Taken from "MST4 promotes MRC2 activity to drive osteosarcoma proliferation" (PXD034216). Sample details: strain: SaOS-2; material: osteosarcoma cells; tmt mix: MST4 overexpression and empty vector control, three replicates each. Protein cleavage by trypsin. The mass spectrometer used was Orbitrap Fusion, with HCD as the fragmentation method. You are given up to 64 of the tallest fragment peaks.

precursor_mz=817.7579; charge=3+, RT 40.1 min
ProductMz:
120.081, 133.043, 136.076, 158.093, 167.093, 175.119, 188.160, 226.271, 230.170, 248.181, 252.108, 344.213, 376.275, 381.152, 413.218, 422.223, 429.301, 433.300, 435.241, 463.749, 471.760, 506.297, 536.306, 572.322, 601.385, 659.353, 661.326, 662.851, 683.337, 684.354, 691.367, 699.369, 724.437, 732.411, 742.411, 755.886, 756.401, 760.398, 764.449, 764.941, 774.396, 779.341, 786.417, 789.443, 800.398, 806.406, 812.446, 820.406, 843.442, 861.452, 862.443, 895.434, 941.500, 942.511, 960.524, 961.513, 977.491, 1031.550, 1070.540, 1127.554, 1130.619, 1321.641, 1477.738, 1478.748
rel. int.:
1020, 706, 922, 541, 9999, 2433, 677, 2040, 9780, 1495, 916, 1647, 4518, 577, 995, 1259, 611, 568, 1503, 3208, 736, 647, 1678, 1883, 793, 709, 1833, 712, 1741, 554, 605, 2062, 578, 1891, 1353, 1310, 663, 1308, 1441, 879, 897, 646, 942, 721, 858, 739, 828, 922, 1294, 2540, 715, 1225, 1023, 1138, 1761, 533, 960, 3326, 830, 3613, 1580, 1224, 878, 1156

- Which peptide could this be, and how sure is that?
  (+229.16)-NLDSTTVAVH(+57.02)GEEIYC(+57.02)K(+229.16)
Confidence in the match: 0.90

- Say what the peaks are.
  230.170 = cleaved tag, 376.275 = y_1, 1127.554 = y_7, 1031.550 = b_8, 861.452 = b_6, 699.369 = y_3, 732.411 = a_5, 572.322 = b_3, 661.326 = y_8++, 960.524 = b_7, 536.306 = y_2, 344.213 = b_1, 1130.619 = b_9, 755.886 = b_12++, 760.398 = b_5, 843.442 = b_6-H2O, 1321.641 = y_8, 942.511 = b_7-H2O, 941.500 = y_5, 136.076 = immonium Y, 820.406 = b_13++, 252.108 = int. H(+57.02)G, 1070.540 = y_6, 812.446 = y_4, 662.851 = b_10++, 659.353 = b_4, 133.043 = immonium C(cam), 429.301 = a_2, 691.367 = b_11++, 381.152 = int. H(+57.02)GE

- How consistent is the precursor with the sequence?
  The calculated m/z comes out at 817.7578, for an error of +0.1 ppm.

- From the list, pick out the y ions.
  y1, y2, y3, y4, y5, y6, y7 and y8.

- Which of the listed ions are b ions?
  b1, b3, b4, b5, b6, b7, b8, b9, b10, b11, b12 and b13.